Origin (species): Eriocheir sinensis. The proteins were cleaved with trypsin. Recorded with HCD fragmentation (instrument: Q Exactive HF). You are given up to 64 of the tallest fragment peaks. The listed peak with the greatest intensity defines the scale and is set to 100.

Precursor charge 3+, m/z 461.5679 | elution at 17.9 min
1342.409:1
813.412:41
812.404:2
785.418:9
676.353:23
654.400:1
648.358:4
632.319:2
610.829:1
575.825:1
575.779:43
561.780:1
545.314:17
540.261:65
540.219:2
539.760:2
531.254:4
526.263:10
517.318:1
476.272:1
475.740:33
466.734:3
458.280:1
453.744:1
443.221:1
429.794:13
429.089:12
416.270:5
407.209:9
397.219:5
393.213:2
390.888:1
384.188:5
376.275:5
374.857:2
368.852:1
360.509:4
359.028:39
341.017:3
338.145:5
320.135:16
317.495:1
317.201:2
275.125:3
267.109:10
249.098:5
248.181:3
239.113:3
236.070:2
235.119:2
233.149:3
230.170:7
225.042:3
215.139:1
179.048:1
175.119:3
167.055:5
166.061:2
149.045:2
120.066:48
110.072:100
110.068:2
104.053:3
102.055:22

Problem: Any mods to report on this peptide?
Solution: Yes. On the peptide: a TMT 6/10/11-plex tag on the N-terminus.

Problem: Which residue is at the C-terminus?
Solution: Residue: threonine (T).

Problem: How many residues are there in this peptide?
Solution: It contains 10 residues.

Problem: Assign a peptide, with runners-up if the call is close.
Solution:
  [TMT6plex]-SVEMHHEALT | almost certain, 99%

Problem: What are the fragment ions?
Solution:
ion	m/z
y1+	120.066
y2+	233.149
b1+	317.201
b2+	416.270
b3+	545.314
b4+	676.353
b5+	813.412
b5++	407.209
b6++	475.740
b7++	540.261
b8++	575.779
b9++	632.319
y1-H2O+	102.055
y2-H2O+	215.139
b6-H2O++	466.734
b7-H2O++	531.254
a3+	517.318
a4+	648.358
a5+	785.418
internal HE-CO	239.113
internal HE-H2O	249.098
internal HE	267.109
internal HH	275.125
internal HEA-H2O	320.135
internal HEA	338.145
M immonium	104.053
H immonium	110.072
intact tag	230.170

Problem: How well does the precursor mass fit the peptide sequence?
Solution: Taking 461.5694 as the calculated m/z, the error equals -3.2 ppm.